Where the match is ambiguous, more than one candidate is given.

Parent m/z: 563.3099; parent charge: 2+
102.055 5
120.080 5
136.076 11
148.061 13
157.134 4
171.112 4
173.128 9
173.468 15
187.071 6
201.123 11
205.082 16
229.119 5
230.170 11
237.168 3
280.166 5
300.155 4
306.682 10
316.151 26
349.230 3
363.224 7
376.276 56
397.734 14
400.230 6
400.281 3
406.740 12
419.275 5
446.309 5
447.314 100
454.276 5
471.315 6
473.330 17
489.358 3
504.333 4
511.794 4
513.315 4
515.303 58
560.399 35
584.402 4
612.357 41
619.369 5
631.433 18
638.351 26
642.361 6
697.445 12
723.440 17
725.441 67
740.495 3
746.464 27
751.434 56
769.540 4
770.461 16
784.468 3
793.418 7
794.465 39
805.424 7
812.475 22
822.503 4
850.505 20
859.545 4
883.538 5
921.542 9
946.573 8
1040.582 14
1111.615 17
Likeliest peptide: (+229.16)-FGFGIVAGE
Probability: 0.98
Other candidates: none
Modifications: a TMT 6/10/11-plex tag on the N-terminus
Calculated mass: 1124.6069 Da
Share of listed intensity explained: 19%
Bonds covered: 5 of 8
Protein's organism: Chlamydomonas reinhardtii
Annotation:
102.055 imm. E
120.080 imm. F
148.061 y1
187.071 y2-H2O
205.082 y2
230.170 tag ion
638.351 b4
723.440 a5
751.434 b5
850.505 b6
921.542 b7
Probably co-isolated: (+229.16)-QLLADLYEIPQR, charge 3, m/z 563.33; its peaks: y3 400.230, b2 471.315, y4 513.315, b3 584.402, y5 642.361, b5 770.461, y6 805.424

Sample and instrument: Sample source (organism): Chlamydomonas reinhardtii. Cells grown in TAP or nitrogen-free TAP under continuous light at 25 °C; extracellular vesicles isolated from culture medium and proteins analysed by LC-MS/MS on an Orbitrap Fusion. Experimental condition: material: extracellular vesicles from culture medium. Proteolysis was carried out with trypsin. Fragmentation was carried out by HCD, with Orbitrap Fusion as the instrument.